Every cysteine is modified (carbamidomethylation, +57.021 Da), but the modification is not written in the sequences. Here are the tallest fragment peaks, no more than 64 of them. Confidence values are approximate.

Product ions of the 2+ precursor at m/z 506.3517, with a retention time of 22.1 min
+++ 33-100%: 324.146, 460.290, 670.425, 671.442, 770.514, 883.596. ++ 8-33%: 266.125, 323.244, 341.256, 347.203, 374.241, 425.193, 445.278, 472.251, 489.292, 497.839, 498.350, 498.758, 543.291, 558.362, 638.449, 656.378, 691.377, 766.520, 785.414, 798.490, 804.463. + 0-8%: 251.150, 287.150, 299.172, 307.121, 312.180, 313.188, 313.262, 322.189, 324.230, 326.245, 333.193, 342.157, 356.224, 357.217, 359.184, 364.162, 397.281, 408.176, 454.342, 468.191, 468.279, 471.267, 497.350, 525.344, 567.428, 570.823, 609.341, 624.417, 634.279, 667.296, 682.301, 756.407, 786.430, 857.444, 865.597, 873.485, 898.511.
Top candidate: KLVLLAQVK, 99%
Modifications: none; Elemental formula: C48H90N12O11; Precursor error: +3.6 ppm; Share of listed intensity explained: 47%; Bonds covered: 8 of 8; Precursor neutral mass: 1010.689 Da; Stretches of unproven order: none
Annotation:
- y3, 374.24
- y4, 445.28
- y5, 558.36
- y6, 671.44
- y7, 770.51
- y8, 883.60
- b3, 341.26
- b4, 454.34
- b5, 567.43
- b7, 766.52
- b8, 865.60
- y3-NH3, 357.22
- b3-H2O, 323.24
- b3-NH3, 324.23
- a3, 313.26
- p-H2O²⁺, 497.35
- p-NH3²⁺, 497.84
- internal AQV, 299.17
- internal LAQ, 313.19
- internal LVL, 326.25
- internal VLLA, 397.28
Apparently also in the isolation window: WHTPEETGFHQPILTAR/4 at m/z 505.76, with b2 324.15, y3 347.20, b3 425.19, y4 460.29, y6 670.43, y7 798.49

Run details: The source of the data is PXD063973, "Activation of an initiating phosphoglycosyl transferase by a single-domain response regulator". Derived from Myxococcus xanthus DK 1622. Recorded for this sample: strain: DK1622 background; material: cells. The protease here was trypsin. Instrument: Orbitrap Exploris 480 (fragmentation by HCD).